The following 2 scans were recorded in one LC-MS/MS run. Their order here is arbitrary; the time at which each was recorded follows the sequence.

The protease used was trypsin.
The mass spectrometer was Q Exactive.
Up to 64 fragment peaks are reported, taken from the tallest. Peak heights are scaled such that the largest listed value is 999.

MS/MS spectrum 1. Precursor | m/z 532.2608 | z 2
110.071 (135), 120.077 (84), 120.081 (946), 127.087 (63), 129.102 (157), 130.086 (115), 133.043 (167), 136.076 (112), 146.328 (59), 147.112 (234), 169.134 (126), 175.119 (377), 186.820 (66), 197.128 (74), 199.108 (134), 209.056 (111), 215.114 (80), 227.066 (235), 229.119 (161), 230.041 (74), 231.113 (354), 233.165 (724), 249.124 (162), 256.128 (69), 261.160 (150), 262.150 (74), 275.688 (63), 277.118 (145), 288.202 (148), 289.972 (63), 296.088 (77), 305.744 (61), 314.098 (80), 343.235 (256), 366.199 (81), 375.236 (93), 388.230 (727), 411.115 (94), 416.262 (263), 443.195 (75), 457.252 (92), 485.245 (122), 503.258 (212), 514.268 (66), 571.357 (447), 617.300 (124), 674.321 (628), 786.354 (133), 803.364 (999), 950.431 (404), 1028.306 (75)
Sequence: IFEGNN(deam)NVR
How sure: highly likely
Peak labels: y1 +R (175.119) | y3 +NV (388.230) | y4 +N(deam) (503.258) | y5 +N (617.300) | y6 +G (674.321) | y7 +E (803.364) | y8 +F (950.431) | b2 +IF (261.160) | y4-H2O (485.245) | a2 (233.165) | FE-CO internal (249.124) | FE internal (277.118) | imm. F (120.081)
RT: 13.1 min

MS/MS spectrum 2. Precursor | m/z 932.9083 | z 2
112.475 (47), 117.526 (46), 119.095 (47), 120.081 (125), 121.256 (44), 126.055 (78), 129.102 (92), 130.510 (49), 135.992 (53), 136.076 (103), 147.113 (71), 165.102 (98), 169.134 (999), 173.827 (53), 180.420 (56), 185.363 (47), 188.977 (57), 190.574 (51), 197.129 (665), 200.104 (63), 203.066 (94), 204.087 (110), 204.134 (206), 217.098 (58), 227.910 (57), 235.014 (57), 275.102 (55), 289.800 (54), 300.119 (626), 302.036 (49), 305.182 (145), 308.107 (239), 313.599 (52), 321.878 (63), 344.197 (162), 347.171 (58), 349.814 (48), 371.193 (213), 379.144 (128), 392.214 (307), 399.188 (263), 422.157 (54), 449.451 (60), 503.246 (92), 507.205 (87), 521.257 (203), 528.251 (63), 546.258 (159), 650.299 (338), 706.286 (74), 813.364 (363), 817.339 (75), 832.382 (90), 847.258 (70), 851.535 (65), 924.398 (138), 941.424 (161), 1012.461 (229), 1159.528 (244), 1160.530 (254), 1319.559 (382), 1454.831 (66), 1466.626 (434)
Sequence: SDPVFC(cam)FAQYEESTGK
How sure: almost certain
Peak labels: y1 +K (147.113) | y2 +G (204.134) | y3 +T (305.182) | y4 +S (392.214) | y5 +E (521.257) | y6 +E (650.299) | y7 +Y (813.364) | y8 +Q (941.424) | y9 +A (1012.461) | y10 +F (1159.528) | y11 +C(cam) (1319.559) | y12 +F (1466.626) | b2 +SD (203.066) | b3 +P (300.119) | b4 +V (399.188) | b5 +F (546.258) | b6 +C(cam) (706.286) | b8 +FA (924.398) | y1-H2O (129.102) | y5-H2O (503.246) | b5-H2O (528.251) | a4 (371.193) | PV-CO internal (169.134) | PV internal (197.129) | AQ internal (200.104) | FC(cam) internal (308.107) | PVF internal (344.197) | FAQ internal (347.171) | C(cam)FA internal (379.144) | YEE internal (422.157) | C(cam)FAQ internal (507.205) | imm. F (120.081) | imm. Y (136.076) | y10 iso1 (1160.530)
RT: 34.8 min